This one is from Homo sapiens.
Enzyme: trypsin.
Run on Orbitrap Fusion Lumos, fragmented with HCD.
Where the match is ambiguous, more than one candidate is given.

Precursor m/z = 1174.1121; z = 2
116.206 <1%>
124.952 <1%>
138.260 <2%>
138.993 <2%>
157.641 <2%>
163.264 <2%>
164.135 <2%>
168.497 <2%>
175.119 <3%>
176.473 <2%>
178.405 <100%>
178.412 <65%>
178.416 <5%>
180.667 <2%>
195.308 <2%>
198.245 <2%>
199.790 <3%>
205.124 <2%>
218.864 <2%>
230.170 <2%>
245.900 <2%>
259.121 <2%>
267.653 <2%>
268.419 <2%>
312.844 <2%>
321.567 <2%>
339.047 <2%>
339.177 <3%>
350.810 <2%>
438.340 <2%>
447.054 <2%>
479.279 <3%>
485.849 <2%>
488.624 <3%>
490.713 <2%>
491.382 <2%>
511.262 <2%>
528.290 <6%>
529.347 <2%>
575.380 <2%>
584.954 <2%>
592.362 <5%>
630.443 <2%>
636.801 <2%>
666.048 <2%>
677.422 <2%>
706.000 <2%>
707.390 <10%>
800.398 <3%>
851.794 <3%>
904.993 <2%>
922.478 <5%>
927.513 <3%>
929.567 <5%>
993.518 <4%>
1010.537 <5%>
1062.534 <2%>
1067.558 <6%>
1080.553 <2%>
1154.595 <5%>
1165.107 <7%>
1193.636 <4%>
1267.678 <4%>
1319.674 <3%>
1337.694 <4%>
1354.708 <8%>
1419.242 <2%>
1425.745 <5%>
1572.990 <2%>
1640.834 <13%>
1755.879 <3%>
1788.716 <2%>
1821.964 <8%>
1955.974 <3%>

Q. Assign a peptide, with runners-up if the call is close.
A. {"(tmtpro)-SSIDSQASLSGPLSGGAPGAGAR": 0.99}

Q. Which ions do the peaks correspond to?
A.
175.119 → y1
528.290 → y6
800.398 → y10
1010.537 → y12
1067.558 → y13
1154.595 → y14
1267.678 → y15
1354.708 → y16
1425.745 → y17
1640.834 → y19
1955.974 → y22
479.279 → b2
592.362 → b3
707.390 → b4
922.478 → b6
993.518 → b7
1080.553 → b8
1193.636 → b9
1337.694 → b11
511.262 → y6-NH3
1062.534 → b8-H2O
1319.674 → b11-H2O
1165.107 → p-H2O++

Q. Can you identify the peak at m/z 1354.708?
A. The ion at m/z 1354.708 is y16, corresponding to the last 16 residues (SLSGPLSGGAPGAGAR), charge 1+.

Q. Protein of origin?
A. Coiled-coil domain-containing protein 85C (CCDC85C, A6NKD9), residues 178 to 200.